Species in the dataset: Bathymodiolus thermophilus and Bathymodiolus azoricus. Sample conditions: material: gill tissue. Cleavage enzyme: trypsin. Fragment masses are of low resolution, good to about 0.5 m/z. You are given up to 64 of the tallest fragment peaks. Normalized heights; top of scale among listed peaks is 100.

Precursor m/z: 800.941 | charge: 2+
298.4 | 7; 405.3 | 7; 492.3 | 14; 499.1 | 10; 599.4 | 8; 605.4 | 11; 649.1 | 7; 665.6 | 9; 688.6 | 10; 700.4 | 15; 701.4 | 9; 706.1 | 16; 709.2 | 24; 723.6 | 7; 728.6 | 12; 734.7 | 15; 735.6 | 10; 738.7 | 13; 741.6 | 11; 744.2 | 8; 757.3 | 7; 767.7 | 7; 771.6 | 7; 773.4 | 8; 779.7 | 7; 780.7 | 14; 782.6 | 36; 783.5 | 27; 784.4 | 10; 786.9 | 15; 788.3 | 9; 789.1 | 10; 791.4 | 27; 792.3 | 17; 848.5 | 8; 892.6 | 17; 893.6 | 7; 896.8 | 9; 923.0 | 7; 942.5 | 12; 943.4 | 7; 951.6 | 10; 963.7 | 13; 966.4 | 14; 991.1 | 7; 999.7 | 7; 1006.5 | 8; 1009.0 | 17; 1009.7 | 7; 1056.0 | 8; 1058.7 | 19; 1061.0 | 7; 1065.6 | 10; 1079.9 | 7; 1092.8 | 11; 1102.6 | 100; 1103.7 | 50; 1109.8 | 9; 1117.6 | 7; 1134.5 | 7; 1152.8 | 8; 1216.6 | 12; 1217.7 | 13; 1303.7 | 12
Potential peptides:
1) IALSNPISAELSVMR [0.99]
Modifications: none
Calculated monoisotopic mass: 1599.8654 Da
Backbone bonds with an ion: 7 of 14
Neutral mass: 1599.867 Da
Stretches of unproven order: I1-L3, P6-I7, S8-E10, V13-R15
Fragment annotation:
ion	m/z
y10	1102.6
y10+i	1103.7
y8	892.6
y4	492.3
y12	1303.7
y11	1216.6
y5	605.4
b11	1109.8
y8+i	893.6
y3	405.3
b3	298.4